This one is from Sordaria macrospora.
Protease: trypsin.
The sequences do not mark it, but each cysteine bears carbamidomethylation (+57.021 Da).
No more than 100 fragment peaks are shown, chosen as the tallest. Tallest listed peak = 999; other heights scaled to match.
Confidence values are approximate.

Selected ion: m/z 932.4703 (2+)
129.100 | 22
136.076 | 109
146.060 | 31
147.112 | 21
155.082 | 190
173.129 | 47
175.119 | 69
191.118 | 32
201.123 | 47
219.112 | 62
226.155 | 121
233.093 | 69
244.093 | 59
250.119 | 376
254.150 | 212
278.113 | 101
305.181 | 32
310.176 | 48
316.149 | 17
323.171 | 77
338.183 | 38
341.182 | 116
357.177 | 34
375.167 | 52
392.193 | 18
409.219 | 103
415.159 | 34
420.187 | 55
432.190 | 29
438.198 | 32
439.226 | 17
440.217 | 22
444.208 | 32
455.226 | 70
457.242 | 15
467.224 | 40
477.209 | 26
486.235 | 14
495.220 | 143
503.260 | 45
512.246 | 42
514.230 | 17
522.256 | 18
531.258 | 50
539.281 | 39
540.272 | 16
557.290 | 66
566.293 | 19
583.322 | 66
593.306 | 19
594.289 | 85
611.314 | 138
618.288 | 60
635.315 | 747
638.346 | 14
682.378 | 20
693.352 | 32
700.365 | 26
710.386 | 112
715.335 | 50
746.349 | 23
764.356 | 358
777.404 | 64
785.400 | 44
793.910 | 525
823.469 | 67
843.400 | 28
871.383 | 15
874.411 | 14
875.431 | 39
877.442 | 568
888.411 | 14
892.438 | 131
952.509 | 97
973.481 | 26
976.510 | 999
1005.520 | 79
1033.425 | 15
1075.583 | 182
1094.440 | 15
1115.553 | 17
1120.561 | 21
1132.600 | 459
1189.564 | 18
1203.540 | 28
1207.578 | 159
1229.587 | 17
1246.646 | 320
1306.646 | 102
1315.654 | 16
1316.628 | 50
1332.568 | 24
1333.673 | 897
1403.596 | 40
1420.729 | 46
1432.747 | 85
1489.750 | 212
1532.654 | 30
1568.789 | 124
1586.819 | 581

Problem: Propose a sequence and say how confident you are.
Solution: NYPGVSNGVVLEPEAYR, probability 0.99

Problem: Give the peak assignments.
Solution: Y immonium = 136.076, int. PG = 155.082, y1 = 175.119, a2 = 250.119, int. PGV = 254.150, b2 = 278.113, y2 = 338.183, int. PGVS = 341.182, b3 = 375.167, y3-NH3 = 392.193, y3 = 409.219, b4-NH3 = 415.159, b4 = 432.190, int. PGVSN = 455.226, a5 = 503.260, int. PGVSNG = 512.246, b5-NH3 = 514.230, b5 = 531.258, b6 = 618.288, y5 = 635.315, y6-H2O = 746.349, y6 = 764.356, y15-NH3^2 = 785.400, y15^2 = 793.910, y7 = 877.442, y8 = 976.510, y9 = 1075.583, y10 = 1132.600, y11 = 1246.646, y12-H2O = 1315.654, y12 = 1333.673, y13 = 1432.747, y14 = 1489.750, y15 = 1586.819

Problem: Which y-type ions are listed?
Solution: y1, y2, y3, y5, y6, y7, y8, y9, y10, y11, y12, y13, y14 and y15.

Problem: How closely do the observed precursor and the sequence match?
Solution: m/z (calc) = 932.4654; error = +5.2 ppm.